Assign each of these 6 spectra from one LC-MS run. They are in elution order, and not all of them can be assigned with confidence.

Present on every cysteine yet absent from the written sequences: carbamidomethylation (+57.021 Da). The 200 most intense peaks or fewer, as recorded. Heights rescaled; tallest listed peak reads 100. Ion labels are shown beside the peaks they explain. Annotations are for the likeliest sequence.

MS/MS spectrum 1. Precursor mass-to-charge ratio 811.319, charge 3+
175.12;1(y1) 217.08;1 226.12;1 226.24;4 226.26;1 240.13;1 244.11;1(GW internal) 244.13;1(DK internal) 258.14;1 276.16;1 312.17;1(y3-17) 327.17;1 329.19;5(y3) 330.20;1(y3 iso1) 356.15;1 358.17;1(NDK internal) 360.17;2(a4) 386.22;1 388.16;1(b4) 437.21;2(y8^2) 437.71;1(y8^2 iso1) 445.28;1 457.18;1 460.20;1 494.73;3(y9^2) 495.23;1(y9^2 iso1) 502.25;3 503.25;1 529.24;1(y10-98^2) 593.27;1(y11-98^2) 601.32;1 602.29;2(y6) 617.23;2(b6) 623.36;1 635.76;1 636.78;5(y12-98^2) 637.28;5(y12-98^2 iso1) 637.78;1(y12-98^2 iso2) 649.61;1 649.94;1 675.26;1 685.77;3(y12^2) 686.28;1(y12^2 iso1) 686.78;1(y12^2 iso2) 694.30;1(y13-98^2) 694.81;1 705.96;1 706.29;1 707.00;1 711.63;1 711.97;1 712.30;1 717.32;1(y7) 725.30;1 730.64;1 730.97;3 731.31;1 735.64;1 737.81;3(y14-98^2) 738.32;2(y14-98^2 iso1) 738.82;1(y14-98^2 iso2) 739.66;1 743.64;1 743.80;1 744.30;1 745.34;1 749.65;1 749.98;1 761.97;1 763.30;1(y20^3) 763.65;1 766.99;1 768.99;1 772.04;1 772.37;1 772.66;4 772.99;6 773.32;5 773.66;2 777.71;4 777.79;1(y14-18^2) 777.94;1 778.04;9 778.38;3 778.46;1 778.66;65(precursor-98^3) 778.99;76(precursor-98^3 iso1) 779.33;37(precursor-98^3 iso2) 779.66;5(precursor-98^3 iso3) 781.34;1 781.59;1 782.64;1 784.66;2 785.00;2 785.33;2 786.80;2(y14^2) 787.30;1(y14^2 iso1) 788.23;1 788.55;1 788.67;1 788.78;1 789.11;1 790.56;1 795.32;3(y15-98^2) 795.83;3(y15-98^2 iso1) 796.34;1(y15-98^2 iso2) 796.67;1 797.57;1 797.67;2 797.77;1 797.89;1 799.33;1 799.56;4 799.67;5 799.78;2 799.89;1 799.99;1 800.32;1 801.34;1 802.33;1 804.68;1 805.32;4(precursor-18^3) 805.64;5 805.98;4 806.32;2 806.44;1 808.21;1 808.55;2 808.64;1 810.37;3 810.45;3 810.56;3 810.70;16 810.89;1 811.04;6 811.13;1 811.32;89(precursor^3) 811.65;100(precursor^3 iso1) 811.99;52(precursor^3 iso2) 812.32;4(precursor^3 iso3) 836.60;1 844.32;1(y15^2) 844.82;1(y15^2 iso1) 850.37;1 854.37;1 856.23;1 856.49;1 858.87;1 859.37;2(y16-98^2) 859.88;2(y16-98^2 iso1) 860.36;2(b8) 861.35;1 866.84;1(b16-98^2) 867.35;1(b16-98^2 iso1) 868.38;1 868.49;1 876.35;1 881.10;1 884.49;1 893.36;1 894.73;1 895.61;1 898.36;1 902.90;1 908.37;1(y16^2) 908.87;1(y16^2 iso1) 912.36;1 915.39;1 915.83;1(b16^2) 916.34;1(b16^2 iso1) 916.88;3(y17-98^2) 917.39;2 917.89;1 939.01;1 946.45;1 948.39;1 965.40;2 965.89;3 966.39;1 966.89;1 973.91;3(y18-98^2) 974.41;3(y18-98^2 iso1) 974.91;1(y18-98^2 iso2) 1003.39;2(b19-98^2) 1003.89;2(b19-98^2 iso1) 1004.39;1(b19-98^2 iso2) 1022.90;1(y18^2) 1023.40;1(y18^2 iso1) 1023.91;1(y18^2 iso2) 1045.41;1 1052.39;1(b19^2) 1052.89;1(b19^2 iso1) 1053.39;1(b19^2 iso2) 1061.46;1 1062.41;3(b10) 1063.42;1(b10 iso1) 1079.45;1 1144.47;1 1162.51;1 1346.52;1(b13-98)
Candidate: SGGWNDKDSDSQS(ph)DRDSGEPGR
Match confidence: leaning
Other candidates: SGGWNDKDSDS(ph)QSDRDSGEPGR (doubtful)
Same sequence; the site is what is uncertain.
Measured neutral mass: 2430.935 Da

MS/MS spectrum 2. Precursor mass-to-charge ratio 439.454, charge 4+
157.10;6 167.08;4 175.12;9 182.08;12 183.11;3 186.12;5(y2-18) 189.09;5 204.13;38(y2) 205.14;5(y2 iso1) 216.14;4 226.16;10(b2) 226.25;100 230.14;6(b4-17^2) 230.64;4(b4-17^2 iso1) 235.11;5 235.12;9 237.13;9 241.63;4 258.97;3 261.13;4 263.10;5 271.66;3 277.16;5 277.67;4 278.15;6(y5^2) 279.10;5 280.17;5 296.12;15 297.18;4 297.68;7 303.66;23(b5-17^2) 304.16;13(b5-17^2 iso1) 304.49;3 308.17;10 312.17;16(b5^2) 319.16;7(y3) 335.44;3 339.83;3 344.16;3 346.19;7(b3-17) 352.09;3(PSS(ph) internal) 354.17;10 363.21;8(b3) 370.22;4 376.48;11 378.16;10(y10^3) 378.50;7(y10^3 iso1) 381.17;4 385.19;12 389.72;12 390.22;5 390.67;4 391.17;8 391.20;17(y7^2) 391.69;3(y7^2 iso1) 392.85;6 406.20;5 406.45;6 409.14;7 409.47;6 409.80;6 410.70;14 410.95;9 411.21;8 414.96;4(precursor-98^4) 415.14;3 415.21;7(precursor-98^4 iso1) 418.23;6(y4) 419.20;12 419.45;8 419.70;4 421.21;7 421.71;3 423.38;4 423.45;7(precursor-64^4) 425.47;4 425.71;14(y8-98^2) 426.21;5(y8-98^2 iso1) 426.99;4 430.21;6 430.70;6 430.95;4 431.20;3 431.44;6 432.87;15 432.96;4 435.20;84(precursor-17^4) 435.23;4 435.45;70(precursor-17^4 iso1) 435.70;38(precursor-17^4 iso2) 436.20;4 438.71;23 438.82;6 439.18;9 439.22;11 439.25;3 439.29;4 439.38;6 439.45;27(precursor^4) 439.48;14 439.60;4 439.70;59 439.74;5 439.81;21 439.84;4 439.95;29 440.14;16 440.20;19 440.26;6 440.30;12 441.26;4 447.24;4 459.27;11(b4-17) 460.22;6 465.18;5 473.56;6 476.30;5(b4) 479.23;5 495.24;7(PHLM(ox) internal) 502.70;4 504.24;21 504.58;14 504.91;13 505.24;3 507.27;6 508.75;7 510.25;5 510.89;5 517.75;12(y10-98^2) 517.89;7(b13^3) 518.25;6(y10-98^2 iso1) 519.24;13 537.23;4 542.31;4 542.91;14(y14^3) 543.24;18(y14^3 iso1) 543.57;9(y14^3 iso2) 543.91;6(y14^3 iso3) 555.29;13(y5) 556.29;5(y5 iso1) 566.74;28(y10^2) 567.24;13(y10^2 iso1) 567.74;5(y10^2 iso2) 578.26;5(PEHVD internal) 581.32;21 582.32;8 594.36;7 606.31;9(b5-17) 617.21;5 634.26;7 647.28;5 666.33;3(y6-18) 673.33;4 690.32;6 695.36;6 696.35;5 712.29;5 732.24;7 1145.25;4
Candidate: KPHLM(ox)PSS(ph)PEHVDGK
Match confidence: confident
Modified residues: oxidation on M5 and phosphorylation on S8
Measured neutral mass: 1753.787 Da

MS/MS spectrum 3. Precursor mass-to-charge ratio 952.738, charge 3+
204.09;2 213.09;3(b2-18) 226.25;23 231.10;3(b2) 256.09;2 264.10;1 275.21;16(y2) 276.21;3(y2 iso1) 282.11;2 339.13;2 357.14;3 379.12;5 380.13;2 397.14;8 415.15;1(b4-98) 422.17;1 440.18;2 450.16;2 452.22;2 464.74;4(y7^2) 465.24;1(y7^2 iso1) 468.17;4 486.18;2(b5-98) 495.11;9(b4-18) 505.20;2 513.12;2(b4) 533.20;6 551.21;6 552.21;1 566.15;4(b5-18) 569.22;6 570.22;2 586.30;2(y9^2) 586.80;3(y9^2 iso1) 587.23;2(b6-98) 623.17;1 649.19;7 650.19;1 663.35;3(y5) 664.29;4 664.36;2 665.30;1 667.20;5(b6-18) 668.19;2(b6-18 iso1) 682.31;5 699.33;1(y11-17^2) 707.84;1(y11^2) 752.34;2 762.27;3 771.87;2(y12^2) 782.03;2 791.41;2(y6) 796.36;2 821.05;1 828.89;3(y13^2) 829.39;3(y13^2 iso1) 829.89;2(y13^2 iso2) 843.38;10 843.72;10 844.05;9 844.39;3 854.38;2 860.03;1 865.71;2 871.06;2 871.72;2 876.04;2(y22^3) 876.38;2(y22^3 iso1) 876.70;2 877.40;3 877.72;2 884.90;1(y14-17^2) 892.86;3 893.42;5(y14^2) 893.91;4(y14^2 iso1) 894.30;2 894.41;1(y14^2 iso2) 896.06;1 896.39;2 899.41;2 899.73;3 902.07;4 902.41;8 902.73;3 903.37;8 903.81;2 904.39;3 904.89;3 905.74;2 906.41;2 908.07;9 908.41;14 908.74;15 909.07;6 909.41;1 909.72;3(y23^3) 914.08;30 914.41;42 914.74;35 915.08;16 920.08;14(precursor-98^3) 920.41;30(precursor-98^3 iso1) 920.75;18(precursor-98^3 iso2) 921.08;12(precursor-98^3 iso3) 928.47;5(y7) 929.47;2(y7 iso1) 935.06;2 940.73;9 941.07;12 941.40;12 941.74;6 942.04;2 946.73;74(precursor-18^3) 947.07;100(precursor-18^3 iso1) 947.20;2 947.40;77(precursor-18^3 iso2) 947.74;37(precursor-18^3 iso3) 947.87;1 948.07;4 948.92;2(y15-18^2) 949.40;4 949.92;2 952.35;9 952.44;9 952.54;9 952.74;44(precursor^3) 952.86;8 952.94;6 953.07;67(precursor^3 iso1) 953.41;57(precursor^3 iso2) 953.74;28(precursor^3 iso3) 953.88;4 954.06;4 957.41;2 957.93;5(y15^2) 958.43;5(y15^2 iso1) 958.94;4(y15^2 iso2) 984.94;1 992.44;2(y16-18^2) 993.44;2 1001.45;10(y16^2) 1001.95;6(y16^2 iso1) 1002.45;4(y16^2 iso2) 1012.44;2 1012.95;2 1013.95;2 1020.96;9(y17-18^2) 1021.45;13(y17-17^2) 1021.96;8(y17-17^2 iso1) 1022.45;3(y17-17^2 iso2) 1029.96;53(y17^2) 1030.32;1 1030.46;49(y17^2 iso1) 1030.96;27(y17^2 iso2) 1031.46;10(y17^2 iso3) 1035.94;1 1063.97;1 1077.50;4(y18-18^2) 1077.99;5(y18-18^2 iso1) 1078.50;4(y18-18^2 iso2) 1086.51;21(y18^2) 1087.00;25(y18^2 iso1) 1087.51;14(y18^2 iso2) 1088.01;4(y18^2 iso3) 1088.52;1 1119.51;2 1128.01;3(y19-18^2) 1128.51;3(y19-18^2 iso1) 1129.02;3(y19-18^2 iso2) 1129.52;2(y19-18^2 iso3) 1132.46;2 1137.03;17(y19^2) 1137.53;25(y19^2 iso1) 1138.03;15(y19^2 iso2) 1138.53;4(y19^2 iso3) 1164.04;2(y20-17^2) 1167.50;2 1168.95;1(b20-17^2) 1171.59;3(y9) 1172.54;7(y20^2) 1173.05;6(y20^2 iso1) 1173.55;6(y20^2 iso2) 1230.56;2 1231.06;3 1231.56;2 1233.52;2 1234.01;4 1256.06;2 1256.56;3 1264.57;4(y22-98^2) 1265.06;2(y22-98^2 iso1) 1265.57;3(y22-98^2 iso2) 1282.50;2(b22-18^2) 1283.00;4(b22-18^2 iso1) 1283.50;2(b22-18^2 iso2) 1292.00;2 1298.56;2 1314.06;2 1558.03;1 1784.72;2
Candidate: ETS(ph)DATLGSEENQQDKDHQCLDKK
Match confidence: fairly confident
Modified residues: phosphorylation on S3
Measured neutral mass: 2855.192 Da

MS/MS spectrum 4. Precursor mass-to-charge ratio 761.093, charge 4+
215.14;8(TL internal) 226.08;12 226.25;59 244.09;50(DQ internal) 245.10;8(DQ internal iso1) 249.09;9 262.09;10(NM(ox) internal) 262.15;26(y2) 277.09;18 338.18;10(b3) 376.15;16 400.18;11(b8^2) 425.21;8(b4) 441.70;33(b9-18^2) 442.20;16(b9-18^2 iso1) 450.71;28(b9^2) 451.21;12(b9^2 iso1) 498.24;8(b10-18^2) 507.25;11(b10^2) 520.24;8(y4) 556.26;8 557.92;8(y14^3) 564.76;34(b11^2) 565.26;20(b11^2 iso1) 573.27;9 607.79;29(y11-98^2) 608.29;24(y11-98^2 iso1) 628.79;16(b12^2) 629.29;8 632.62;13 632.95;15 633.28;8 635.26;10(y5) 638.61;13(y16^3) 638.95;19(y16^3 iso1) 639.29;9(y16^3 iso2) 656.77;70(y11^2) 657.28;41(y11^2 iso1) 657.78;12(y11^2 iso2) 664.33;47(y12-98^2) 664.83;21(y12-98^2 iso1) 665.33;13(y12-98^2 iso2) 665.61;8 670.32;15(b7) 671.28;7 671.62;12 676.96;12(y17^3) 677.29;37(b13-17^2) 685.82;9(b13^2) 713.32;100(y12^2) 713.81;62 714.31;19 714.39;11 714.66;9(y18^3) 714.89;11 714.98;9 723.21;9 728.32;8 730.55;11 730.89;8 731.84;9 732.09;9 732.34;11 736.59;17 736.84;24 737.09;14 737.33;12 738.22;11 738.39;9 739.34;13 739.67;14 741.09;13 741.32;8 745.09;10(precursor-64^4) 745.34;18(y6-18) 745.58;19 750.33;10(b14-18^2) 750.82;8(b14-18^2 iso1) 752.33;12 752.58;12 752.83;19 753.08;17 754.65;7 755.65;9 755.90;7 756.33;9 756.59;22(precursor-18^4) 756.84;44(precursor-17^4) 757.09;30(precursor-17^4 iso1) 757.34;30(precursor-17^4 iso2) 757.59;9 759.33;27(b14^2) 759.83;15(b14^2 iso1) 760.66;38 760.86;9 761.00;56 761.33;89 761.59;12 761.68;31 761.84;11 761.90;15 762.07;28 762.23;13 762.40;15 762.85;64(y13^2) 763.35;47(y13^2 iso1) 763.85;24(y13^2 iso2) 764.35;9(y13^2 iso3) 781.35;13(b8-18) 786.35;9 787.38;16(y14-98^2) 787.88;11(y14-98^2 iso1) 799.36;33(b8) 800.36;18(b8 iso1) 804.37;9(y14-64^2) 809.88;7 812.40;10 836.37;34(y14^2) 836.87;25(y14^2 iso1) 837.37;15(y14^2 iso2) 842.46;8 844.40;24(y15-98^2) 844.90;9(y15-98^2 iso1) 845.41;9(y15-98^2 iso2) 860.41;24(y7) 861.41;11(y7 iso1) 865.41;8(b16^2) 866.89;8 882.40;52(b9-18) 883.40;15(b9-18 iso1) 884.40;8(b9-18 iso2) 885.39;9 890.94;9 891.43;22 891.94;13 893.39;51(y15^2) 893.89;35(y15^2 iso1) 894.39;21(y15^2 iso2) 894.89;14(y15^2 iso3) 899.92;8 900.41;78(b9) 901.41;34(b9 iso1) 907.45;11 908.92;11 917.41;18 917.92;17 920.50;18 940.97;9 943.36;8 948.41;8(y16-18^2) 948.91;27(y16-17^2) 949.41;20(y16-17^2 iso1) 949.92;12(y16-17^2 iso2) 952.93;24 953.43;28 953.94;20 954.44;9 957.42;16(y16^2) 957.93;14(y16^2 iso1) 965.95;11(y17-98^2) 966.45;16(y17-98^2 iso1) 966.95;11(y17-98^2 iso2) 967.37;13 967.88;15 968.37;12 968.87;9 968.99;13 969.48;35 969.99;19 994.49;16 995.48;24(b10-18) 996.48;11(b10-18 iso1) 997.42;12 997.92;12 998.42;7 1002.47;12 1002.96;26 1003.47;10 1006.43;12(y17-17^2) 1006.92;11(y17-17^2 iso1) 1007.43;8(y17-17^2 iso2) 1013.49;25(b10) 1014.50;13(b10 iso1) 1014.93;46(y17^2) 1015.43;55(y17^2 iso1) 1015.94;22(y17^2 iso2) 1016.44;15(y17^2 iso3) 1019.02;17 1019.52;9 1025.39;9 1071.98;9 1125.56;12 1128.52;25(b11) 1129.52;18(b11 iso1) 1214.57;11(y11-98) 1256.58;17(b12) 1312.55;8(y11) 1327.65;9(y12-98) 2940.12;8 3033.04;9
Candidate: ISHSTGSETLDQNM(ox)VLGEVS(ph)PKDEESR
Match confidence: confident
Modified residues: oxidation on M14 and phosphorylation on S20
Measured neutral mass: 3040.343 Da

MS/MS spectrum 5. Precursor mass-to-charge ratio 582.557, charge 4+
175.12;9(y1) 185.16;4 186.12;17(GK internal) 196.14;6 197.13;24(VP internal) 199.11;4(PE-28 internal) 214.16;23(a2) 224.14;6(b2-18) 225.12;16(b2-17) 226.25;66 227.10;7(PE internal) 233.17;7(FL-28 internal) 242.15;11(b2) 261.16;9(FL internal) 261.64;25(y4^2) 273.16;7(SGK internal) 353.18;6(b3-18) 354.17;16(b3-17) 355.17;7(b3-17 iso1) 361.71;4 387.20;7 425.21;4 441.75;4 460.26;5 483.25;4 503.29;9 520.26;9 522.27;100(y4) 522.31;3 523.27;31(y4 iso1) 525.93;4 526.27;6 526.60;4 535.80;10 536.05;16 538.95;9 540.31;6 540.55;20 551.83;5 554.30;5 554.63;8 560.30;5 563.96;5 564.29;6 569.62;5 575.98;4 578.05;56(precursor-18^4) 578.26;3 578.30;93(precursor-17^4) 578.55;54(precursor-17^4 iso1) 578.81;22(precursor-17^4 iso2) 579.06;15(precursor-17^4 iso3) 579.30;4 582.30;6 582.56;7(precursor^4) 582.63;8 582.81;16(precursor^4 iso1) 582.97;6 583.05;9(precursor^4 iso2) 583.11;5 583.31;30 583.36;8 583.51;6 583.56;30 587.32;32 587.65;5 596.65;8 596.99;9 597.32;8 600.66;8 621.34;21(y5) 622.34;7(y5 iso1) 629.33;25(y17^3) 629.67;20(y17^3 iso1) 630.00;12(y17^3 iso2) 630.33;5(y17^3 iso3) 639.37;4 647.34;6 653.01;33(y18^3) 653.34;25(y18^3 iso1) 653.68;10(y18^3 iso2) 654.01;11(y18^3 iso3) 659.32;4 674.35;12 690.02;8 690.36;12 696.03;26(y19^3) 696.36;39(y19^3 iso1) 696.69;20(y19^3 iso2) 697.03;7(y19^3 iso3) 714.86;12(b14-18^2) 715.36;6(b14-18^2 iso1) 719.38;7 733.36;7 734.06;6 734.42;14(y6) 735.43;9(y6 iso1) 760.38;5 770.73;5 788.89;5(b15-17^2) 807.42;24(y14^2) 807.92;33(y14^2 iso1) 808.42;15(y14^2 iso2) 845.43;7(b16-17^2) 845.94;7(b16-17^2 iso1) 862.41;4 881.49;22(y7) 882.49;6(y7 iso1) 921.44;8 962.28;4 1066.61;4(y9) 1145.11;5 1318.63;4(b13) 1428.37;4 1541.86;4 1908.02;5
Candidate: QLEASGKPESFSGKFLVPSYR
Match confidence: confident
Modified residues: none
Measured neutral mass: 2326.199 Da

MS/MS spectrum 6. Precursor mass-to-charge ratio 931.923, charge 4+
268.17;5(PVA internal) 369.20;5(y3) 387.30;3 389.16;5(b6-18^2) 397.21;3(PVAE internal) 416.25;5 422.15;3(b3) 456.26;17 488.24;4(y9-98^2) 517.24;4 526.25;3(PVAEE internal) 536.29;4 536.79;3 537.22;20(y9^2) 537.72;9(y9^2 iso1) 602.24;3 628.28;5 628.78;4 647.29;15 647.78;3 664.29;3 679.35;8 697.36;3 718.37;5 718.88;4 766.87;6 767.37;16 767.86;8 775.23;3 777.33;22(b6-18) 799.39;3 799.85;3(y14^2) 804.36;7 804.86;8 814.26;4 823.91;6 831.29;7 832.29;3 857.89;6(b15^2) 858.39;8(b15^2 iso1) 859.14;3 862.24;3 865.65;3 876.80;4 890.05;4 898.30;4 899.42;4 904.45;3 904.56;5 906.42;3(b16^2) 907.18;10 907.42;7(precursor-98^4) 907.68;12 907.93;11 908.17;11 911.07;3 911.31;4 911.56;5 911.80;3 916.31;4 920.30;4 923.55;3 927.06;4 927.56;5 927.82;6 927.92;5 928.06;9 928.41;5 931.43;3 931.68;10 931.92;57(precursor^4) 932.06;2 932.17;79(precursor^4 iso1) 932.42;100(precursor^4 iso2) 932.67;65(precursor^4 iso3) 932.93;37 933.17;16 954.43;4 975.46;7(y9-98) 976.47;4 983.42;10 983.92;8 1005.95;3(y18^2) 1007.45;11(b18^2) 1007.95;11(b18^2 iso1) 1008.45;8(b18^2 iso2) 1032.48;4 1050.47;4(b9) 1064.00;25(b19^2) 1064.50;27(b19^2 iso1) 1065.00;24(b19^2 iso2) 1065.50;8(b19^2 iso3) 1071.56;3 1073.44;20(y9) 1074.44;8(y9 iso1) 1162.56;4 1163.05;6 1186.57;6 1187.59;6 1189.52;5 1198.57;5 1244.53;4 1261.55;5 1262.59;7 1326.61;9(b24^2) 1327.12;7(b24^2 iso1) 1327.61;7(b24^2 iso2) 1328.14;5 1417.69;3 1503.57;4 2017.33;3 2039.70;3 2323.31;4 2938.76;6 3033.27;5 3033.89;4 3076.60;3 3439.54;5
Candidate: YEEMNKPSAPLTSHEPAMIPVAEEPDDS(ph)PIHGR
Match confidence: fairly confident
Modified residues: phosphorylation on S28
Measured neutral mass: 3723.663 Da

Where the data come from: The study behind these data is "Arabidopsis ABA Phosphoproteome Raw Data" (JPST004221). Species: Arabidopsis thaliana. The study tracks how the Arabidopsis phosphoproteome responds to abscisic acid over time in shoots and roots. Two-week-old wild-type Col-0 seedlings were treated with 50 µM ABA for 0, 15, 30 and 90 min, with three independent biological replicates per condition. Recorded for this sample: strain: Col-0; genotype: wild type; material: shoot; treatment: abscisic acid (ABA); dose: 50 µM; time: 90 min; extract: phosphopeptide enrichment (HAMMOC). Protease: trypsin. Recorded with HCD fragmentation (instrument: Q Exactive).